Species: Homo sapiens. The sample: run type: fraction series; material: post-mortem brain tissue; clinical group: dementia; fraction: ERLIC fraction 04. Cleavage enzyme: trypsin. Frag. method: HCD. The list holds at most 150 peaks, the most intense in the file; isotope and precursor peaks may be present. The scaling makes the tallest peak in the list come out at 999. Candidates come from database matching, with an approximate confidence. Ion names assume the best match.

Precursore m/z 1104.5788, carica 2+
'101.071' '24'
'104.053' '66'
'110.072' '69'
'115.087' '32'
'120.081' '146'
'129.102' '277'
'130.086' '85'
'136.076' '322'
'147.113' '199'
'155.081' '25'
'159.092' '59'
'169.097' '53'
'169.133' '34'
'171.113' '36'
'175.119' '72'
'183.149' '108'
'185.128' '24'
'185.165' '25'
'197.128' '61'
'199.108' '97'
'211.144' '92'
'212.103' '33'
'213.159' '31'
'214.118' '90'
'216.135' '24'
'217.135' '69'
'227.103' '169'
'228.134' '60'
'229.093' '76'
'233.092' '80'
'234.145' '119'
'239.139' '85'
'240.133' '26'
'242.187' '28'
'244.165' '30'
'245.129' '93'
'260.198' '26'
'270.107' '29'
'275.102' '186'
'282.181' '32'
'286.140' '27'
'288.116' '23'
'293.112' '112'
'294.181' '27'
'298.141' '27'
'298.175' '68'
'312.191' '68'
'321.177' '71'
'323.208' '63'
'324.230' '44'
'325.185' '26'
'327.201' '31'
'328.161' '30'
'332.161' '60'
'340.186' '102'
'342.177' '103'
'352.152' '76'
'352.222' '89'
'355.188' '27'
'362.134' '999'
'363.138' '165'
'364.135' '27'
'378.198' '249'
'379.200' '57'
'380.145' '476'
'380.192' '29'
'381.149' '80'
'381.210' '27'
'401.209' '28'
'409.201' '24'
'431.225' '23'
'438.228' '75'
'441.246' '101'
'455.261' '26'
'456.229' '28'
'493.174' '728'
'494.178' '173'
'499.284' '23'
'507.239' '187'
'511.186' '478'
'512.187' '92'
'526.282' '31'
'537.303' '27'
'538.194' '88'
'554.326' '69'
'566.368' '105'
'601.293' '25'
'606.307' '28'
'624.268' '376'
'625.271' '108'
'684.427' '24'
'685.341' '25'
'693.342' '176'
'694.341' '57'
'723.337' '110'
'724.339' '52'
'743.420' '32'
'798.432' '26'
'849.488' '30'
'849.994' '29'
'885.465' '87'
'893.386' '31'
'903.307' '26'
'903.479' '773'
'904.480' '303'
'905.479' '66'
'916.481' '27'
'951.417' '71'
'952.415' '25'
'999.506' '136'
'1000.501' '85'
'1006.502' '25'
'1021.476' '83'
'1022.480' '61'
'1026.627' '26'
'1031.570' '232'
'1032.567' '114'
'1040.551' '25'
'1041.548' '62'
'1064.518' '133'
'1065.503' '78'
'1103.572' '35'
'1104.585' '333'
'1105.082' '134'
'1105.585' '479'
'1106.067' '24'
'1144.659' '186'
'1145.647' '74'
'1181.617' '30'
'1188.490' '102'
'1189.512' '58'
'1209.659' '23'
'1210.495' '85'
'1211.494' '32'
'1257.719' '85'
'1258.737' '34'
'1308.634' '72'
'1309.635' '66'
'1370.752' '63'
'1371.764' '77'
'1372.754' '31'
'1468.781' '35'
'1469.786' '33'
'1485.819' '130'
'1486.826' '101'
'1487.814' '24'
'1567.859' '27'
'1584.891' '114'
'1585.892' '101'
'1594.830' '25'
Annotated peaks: 147.113 [y1], 234.145 [y2], 321.177 [y3], 378.198 [y4], 507.239 [y5], 606.307 [y6], 693.342 [y7], 903.479 [y9], 1031.570 [y10], 1144.659 [y11], 1257.719 [y12], 1371.764 [y13], 1485.819 [y14], 743.420 [y14^2+], 1584.891 [y15], 849.488 [y16^2+], 293.112 [b2], 380.145 [b3], 511.186 [b4], 624.268 [b5], 723.337 [b6], 951.417 [b8], 1064.518 [b9], 129.102 [y1-H2O], 130.086 [y1-NH3], 216.135 [y2-H2O], 885.465 [y9-H2O], 1468.781 [y14-NH3], 1567.859 [y15-NH3], 275.102 [b2-H2O], 362.134 [b3-H2O], 493.174 [b4-H2O], 352.152 [a3], 1104.585 [precursor^2+], 183.149 [internal PI-CO], 185.165 [internal IV-CO], 211.144 [internal PI], 213.159 [internal IV], 214.118 [internal VN], 217.135 [internal MI-CO], 228.134 [internal NL], 229.093 [internal NN], 242.187 [internal LK], 245.129 [internal MI], 286.140 [internal VEG], 298.175 [internal PIS], 327.201 [internal IVN], 328.161 [internal VNN], 332.161 [internal SMI], 342.177 [internal NNL], 441.246 [internal IVNN], 455.261 [internal NNLL], 526.282 [internal PISVE], 104.053 [imm(M)], 136.076 [imm(Y)], 363.138 [b3-H2O isotope], 379.200 [y4 isotope], 381.149 [b3 isotope], 494.178 [b4-H2O isotope], 512.187 [b4 isotope], 625.271 [b5 isotope], 694.341 [y7 isotope], 724.339 [b6 isotope], 849.994 [y16^2+ isotope], 904.480 [y9 isotope], 905.479 [y9 2nd isotope], 952.415 [b8 isotope], 1032.567 [y10 isotope], 1105.082 [precursor^2+ isotope], 1469.786 [y14-NH3 isotope], 1486.826 [y14 isotope], 1585.892 [y15 isotope]
Possible identities:
#1 (+42.01)-SYSMIVNNLLKPISVEGSSK - high, 99%
Theoretical neutral mass: 2207.1508 Da; Precursor error: -3.5 ppm; Backbone bonds with an ion: 17 of 19; Source protein: Calcyclin-binding protein (CACYBP, Q9HB71); Location: 124-143; Measured neutral mass: 2207.143 Da